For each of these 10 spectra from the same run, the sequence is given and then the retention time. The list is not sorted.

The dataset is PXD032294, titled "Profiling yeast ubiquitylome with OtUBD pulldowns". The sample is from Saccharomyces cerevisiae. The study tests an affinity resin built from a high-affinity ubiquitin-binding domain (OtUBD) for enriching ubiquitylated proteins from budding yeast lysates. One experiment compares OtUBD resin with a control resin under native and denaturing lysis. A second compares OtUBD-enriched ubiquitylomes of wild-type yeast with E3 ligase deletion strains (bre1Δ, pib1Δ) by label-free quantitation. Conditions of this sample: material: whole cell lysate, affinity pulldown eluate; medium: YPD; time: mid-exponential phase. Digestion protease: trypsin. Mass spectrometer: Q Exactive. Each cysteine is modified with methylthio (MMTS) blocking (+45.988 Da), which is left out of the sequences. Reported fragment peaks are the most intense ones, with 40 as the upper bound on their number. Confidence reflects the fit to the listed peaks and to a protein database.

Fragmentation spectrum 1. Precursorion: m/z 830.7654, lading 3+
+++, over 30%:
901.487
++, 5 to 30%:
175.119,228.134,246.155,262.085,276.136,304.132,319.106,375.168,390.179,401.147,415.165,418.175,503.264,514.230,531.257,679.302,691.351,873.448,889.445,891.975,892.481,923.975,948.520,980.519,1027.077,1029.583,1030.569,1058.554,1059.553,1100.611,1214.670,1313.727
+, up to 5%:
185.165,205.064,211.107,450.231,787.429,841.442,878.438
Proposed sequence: INM(+15.99)GVITGDM(+15.99)LVNAKPLPASFNR
Confidence in the match: 0.99
Fragment ions: {"y_8": 901.487, "y_18(2+)": 980.519, "y_6": 691.351, "y_11": 1214.670, "int. NM(+15.99)GV": 418.175, "int. M(+15.99)GV": 304.132, "b_2": 228.134, "y_9": 1029.583, "int. NM(+15.99)": 262.085, "y_17(2+)": 923.975, "b_5": 531.257, "y_17-CH4SO(2+) iso1": 892.481, "y_16(2+)": 873.448, "int. NM(+15.99)G": 319.106, "y_1": 175.119, "y_18-CH4SO(2+)": 948.520, "a_5": 503.264, "y_17-CH4SO(2+)": 891.975, "b_3": 375.168, "y_10": 1100.611, "b_5-NH3": 514.230, "b_4-NH3": 415.165, "y_12": 1313.727, "y_20(2+)": 1058.554, "y_14(2+)": 787.429, "int. M(+15.99)G": 205.064, "b_2-NH3": 211.107}
Eluted at 113.0 min

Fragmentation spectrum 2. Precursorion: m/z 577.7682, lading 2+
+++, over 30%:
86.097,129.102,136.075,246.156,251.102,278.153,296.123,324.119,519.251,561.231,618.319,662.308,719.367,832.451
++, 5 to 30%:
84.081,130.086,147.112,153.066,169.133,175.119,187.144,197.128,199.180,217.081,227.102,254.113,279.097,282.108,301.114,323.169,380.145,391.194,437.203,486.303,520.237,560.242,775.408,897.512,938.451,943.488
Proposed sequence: TDYLTEADAR
Confidence in the match: 0.99
Fragment ions: {"imm L/I": 86.097, "imm Y": 136.075, "y_6": 662.308, "y_2": 246.156, "y_1": 175.119, "b_2": 217.081, "y_8": 938.451, "b_3": 380.145}
Eluted at 61.7 min

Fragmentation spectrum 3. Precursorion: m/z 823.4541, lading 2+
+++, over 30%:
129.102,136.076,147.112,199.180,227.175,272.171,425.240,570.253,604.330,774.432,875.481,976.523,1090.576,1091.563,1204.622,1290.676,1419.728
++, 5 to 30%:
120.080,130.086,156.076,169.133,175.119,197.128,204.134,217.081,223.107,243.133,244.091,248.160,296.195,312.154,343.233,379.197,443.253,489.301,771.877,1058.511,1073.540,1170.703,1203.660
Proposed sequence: ILESINTTGIDQLTK
Confidence in the match: 0.99
Fragment ions: {"a_2": 199.180, "y_10": 1090.576, "b_2": 227.175, "y_1-H2O": 129.102, "y_12": 1290.676, "y_13": 1419.728, "b_4-H2O": 425.240, "y_1": 147.112, "y_5": 604.330, "y_8": 875.481, "y_7": 774.432, "y_9": 976.523, "y_4": 489.301, "y_11": 1203.660, "y_1-NH3": 130.086, "b_4": 443.253, "int. LE": 243.133, "y_10-NH3": 1073.540, "y_2": 248.160, "y_3-H2O": 343.233, "int. DQ": 244.091, "int. ES": 217.081}
Eluted at 112.7 min

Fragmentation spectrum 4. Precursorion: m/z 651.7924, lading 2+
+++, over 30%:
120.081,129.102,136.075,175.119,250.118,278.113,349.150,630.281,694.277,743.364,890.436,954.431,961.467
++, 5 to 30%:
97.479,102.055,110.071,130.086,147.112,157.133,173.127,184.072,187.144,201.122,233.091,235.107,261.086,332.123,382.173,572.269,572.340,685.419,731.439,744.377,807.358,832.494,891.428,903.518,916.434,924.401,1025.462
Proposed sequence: NYAFLGEEGM(+15.99)R
Confidence in the match: 0.99
Fragment ions: {"b_2": 278.113, "a_2": 250.118, "b_3": 349.150, "y_6": 694.277, "y_9-CH4SO": 961.467, "y_8-CH4SO": 890.436, "imm Y": 136.075, "y_6-CH4SO": 630.281, "imm F": 120.081, "y_7-CH4SO": 743.364, "y_8": 954.431, "y_1": 175.119, "y_7": 807.358, "y_9": 1025.462, "b_2-NH3": 261.086, "imm E": 102.055, "b_3-NH3": 332.123, "b_8": 924.401, "int. YA": 235.107, "int. YAF": 382.173}
Eluted at 84.0 min

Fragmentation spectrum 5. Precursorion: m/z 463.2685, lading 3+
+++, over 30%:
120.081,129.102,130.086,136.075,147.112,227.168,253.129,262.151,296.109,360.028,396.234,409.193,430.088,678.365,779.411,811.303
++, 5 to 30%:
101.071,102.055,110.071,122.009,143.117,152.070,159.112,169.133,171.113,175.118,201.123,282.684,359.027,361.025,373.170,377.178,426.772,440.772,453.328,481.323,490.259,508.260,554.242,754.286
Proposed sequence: RKPVQTGIVLCK
Confidence in the match: 0.99
Fragment ions: {"y_1-H2O": 129.102, "y_1": 147.112, "y_2": 296.109, "y_1-NH3": 130.086, "y_7": 779.411, "y_6": 678.365, "y_3": 409.193, "y_4": 508.260, "b_4": 481.323, "b_8(2+)": 440.772, "a_4": 453.328, "imm Q": 101.071}
Eluted at 71.7 min

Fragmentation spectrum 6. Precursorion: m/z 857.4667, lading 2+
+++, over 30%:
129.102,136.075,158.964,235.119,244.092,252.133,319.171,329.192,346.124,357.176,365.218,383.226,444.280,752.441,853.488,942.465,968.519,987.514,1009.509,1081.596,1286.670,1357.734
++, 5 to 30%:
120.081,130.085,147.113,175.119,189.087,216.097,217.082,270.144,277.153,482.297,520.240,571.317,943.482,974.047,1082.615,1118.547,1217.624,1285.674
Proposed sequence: NEIYLIDTPGIGVPGR
Confidence in the match: 0.90
Fragment ions: {"b_3": 357.176, "b_2": 244.092, "y_10": 968.519, "y_9": 853.488, "y_3": 329.192, "imm Y": 136.075, "y_8": 752.441, "y_13": 1357.734, "y_11": 1081.596, "b_12": 1286.670, "int. DT-CO": 189.087, "int. DT": 217.082, "y_1": 175.119, "b_4": 520.240, "a_2": 216.097, "int. IY": 277.153}
Eluted at 131.1 min

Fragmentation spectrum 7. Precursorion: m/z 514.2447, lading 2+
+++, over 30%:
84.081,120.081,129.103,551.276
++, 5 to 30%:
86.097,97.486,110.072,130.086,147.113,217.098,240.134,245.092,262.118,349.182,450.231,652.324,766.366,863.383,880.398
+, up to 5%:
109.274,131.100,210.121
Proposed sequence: FNNTTTSSR
Confidence in the match: 0.99
Fragment ions: {"imm F": 120.081, "y_5": 551.276, "y_7": 766.366, "y_6": 652.324, "y_4": 450.231, "b_2": 262.118, "b_2-NH3": 245.092, "y_3": 349.182, "y_8-NH3": 863.383}
Eluted at 22.0 min

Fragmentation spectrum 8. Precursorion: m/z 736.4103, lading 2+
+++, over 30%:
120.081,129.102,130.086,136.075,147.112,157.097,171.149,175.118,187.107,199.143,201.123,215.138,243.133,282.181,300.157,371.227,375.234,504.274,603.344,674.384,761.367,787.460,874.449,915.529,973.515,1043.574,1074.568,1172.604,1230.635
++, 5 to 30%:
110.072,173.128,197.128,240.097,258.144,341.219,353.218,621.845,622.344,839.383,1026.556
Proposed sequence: VSIEQQLAVESIR
Confidence in the match: 0.99
Fragment ions: {"y_6": 674.384, "y_7": 787.460, "y_8": 915.529, "int. AVE": 300.157, "y_10": 1172.604, "y_9": 1043.574, "b_3-H2O": 282.181, "y_4": 504.274, "y_1": 175.118, "b_2": 187.107, "y_3": 375.234, "y_5": 603.344, "y_9-NH3": 1026.556}
Eluted at 108.5 min

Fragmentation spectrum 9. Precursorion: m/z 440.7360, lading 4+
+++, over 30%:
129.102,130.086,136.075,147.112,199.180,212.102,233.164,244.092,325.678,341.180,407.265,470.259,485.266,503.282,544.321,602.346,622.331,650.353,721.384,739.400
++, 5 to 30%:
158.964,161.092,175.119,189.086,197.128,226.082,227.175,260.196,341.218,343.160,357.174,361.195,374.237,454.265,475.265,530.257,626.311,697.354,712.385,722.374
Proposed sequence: STDKHFLETVVENLK
Confidence in the match: 0.99
Fragment ions: {"y_5": 602.346, "y_4": 503.282, "y_1": 147.112, "y_1-H2O": 129.102, "y_4-H2O": 485.266, "y_1-NH3": 130.086, "y_2": 260.196, "b_9(2+)": 530.257, "int. VEN": 343.160, "y_3": 374.237, "b_2": 189.086, "int. ENL": 357.174, "a_2": 161.092}
Eluted at 117.9 min

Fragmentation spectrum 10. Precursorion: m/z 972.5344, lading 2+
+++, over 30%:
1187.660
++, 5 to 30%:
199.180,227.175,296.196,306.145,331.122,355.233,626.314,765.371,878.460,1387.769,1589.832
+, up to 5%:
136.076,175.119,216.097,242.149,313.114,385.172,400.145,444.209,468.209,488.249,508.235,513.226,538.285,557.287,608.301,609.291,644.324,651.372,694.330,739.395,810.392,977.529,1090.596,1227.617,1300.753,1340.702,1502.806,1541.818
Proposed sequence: LIQSDSIPLVLASVACIR
Confidence in the match: 0.99
Fragment ions: {"y_11": 1187.660, "y_15": 1589.832, "y_8": 878.460, "a_2": 199.180, "y_13": 1387.769, "b_2": 227.175, "int. QSD": 331.122, "b_3": 355.233, "b_6-H2O": 626.314, "y_7": 765.371, "y_12": 1300.753, "int. IQ": 242.149, "b_6": 644.324, "y_4": 508.235, "y_14": 1502.806, "y_1": 175.119, "y_9": 977.529, "b_7-H2O": 739.395, "int. QSD-H2O": 313.114, "int. IQSD": 444.209, "y_10": 1090.596, "y_6": 694.330, "int. QS": 216.097, "b_5": 557.287}
Eluted at 167.5 min